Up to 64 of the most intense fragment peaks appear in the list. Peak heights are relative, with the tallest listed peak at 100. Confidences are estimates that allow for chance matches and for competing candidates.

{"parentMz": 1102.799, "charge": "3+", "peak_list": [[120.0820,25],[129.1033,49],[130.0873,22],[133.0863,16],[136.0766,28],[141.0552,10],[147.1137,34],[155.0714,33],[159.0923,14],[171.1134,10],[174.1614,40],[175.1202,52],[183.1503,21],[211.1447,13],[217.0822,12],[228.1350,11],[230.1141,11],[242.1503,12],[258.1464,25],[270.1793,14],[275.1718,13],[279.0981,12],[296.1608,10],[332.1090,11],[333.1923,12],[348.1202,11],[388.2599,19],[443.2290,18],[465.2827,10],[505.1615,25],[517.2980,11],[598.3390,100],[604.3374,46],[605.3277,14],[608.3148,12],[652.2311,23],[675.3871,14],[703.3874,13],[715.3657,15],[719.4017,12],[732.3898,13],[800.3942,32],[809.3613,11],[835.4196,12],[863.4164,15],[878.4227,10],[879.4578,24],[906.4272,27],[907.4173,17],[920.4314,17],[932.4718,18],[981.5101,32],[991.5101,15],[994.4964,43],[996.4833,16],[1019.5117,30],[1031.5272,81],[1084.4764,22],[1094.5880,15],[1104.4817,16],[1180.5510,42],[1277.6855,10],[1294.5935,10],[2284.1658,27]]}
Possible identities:
#1 LPPTFFC(cam)GVC(cam)SDTDEDNGNGEDFQSELQK [very high, 99%]
Bond coverage: 15 of 28; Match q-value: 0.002; Source protein: E3 SUMO-protein ligase RanBP2 (RANBP2, P49792); Residues: 2731-2759; Protein's organism: Homo sapiens; Order taken from the database: L1-P2, P3-F6, C10-G18, G20-E21
Identified fragments: 120.0820 is imm F, 129.1033 is y1-H2O, 130.0873 is y1-NH3, 147.1137 is y1, 183.1503 is a2, 211.1447 is b2, 258.1464 is y2-NH3, 275.1718 is y2, 296.1608 is PPT internal, 332.1090 is DTD internal, 388.2599 is y3, 443.2290 is PPTF internal, 517.2980 is y4, 604.3374 is y5, 675.3871 is a6, 703.3874 is b6, 715.3657 is y6-NH3, 732.3898 is y6, 835.4196 is a7, 863.4164 is b7, 879.4578 is y7, 920.4314 is b8, 991.5101 is a9, 994.4964 is y8, 1019.5117 is b9, 1180.5510 is y10, 1294.5935 is y11

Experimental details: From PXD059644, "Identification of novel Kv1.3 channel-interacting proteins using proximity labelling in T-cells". Species of origin: Homo sapiens. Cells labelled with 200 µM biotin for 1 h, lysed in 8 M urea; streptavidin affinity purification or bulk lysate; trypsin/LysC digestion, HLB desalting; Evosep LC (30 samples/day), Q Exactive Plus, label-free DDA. The sample: strain: Jurkat clone E6-1; material: cells; medium: RPMI-1640 with 10% FBS. Digestion of the proteins employed trypsin. Peaks come from MaxQuant's processed lists, in which most multiply charged fragments are given as 1+.